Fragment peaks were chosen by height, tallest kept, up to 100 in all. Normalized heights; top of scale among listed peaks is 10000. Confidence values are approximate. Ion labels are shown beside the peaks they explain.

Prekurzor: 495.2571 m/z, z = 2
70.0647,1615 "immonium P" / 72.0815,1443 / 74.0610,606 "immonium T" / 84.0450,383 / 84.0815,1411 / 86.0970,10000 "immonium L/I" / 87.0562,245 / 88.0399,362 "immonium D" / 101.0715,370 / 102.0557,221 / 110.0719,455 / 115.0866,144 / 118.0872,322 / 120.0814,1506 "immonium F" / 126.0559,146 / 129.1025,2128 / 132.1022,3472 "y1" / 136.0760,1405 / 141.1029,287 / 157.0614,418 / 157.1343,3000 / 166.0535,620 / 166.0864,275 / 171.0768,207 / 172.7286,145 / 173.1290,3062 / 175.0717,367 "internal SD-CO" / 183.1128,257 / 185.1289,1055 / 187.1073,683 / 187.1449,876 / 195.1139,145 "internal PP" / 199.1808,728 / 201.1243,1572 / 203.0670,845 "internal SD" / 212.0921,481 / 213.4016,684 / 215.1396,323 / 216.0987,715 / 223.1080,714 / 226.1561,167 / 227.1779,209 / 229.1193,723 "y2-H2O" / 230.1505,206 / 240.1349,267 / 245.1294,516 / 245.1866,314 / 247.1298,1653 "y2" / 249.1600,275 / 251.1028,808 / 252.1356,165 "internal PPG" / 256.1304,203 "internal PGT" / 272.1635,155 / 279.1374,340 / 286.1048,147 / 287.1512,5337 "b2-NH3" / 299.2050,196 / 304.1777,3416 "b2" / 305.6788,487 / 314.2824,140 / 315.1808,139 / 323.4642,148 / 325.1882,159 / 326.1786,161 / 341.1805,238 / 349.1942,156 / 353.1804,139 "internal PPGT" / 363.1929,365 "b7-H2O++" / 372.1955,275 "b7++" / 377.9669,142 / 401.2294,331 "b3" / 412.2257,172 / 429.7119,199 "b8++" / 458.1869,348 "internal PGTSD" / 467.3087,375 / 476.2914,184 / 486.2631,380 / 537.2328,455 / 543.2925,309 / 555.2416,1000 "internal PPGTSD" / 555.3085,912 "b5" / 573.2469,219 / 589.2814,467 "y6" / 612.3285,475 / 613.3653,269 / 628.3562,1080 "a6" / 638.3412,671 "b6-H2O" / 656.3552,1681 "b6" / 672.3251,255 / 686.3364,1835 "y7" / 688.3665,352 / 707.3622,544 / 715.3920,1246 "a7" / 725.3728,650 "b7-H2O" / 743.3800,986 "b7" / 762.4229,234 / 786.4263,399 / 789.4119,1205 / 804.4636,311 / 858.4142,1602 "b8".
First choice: FRPPGTSDL
Match probability: 0.99
Elemental formula: C44H68N12O14 | Calculated mass: 988.4978 Da | Precursor mass error: +1.9 ppm | Protein's organism: Homo sapiens | Measured neutral mass: 988.500 Da | Stretches of unproven order: F1-R2, P4-G5

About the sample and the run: Source species: Homo sapiens. Peptides analyzed as is, no protease digest. The mass spectrometer used for acquisition was orbitrap.